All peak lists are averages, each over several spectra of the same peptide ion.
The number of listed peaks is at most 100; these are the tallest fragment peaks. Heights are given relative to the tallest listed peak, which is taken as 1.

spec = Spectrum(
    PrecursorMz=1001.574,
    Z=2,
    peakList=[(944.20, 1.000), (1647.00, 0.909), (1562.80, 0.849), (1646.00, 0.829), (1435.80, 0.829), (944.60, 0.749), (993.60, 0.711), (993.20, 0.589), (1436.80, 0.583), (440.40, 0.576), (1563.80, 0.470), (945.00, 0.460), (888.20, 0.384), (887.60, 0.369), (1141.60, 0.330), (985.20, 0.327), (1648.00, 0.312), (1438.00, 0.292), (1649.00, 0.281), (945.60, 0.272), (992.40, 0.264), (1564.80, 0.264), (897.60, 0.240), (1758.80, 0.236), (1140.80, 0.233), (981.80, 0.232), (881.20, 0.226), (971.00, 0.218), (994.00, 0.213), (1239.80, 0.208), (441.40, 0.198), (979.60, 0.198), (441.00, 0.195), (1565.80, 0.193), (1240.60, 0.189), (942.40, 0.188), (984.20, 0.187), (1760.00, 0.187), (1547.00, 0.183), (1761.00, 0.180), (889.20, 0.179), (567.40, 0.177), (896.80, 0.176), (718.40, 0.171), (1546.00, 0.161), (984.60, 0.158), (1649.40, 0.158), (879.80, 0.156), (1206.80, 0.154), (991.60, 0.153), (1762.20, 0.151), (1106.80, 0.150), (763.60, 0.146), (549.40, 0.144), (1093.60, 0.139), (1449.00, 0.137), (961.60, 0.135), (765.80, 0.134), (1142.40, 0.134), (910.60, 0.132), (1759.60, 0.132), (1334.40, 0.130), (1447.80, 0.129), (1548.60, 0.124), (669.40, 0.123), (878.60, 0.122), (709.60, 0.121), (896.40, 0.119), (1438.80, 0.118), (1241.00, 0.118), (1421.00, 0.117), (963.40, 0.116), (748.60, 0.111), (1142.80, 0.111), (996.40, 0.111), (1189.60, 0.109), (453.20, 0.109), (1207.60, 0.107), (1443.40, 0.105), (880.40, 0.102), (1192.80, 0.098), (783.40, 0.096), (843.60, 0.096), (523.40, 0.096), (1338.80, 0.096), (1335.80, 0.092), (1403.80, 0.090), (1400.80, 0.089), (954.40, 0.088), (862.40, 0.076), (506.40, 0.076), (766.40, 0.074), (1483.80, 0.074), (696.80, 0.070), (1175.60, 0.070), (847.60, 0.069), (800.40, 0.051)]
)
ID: DLKPIPVVMLNLNDPVPK
Confidence in the match: 0.99
PTMs: none
Formula: C92H156N22O25S
Monoisotopic mass: 2001.1333 Da
Matched intensity: 43%
Cleavages seen: 13 of 17
Stretches of unproven order: P4-I5, N11-L12, P15-V16, P17-K18
Peak assignments:
y(4): 440.40
b(5)-H2O: 549.40
b(5): 567.40
y(6): 669.40
y(13)²⁺: 718.40
b(7): 763.60
b(8): 862.40
y(16)²⁺: 887.60
y(8): 896.40
y(17)²⁺: 944.20
y(9)-H2O: 991.60
b(9): 993.60
b(10): 1106.80
y(10): 1140.80
y(11): 1239.80
y(12): 1338.80
y(13): 1435.80
y(13) iso1: 1436.80
b(13): 1447.80
b(13) iso1: 1449.00
b(14): 1562.80
b(14) iso1: 1563.80
y(15): 1646.00
y(15) iso1: 1647.00
b(16): 1758.80

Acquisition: In terms of species, the sample is from Danio rerio. Fragmentation was carried out by CID. MS2 resolution: low (0.5 m/z tolerance).